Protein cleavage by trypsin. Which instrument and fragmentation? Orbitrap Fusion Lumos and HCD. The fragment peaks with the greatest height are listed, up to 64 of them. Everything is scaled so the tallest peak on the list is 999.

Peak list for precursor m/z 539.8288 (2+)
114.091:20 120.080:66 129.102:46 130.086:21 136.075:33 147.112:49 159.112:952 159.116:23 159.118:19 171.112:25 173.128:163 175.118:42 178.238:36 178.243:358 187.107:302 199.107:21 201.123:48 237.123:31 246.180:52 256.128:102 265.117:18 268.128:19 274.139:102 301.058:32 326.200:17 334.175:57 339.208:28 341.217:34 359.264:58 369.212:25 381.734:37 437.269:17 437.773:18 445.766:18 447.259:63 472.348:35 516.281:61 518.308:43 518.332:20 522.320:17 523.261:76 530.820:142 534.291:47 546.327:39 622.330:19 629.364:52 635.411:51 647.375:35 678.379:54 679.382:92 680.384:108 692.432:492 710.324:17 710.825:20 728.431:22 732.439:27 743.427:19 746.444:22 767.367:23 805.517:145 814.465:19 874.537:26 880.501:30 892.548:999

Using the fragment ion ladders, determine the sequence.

Precursor record: m/z 539.8288 | charge 2+ | neutral mass 1077.643 Da.

The y series goes from the C-terminus, and its starting value is water plus a proton (19.018):
y1 147.112: +128.094 = K
y2 246.180: +99.068 = V
y3 359.264: +113.084 = L/I
y4 472.348: +113.084 = L/I
y5 635.411: +163.063 = Y
y6 692.432: +57.021 = G
y7 805.517: +113.085 = L/I
y8 892.548: +87.031 = S
End of the y ladder to MH+: 186.10 = a gap, perhaps S + V

Series: b; read from: N-terminus; start: a proton (1.007):
b2 187.107: +186.100 = a gap, perhaps S + V
b3 274.139: +87.032 = S

Result: [186.100 Da]SLGYLLVK, incomplete where a mass is shown. Leu and Ile weigh the same, so both are written L.

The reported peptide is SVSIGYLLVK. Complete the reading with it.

186.100: SV, 186.100 by calculation
Calculated mass 1077.643 Da; observed 1077.643 Da.

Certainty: very strong
Fragment assignments: y8 (892.548) | a2 (159.112) | y6 (692.432) | b2 (187.107) | SI-CO internal (173.128) | y7 (805.517) | prec-H2O++ (530.820) | b3-H2O (256.128) | b3 (274.139) | IGYL internal (447.259) | y3 (359.264) | IGY internal (334.175) | y2 (246.180) | y5 (635.411) | y1 (147.112) | SI internal (201.123) | y1-H2O (129.102) | y4 (472.348) | imm(Y) (136.075) | y8-H2O (874.537) | IG internal (171.112) | b4-H2O (369.212) | y1-NH3 (130.086) | y8-H2O++ (437.773)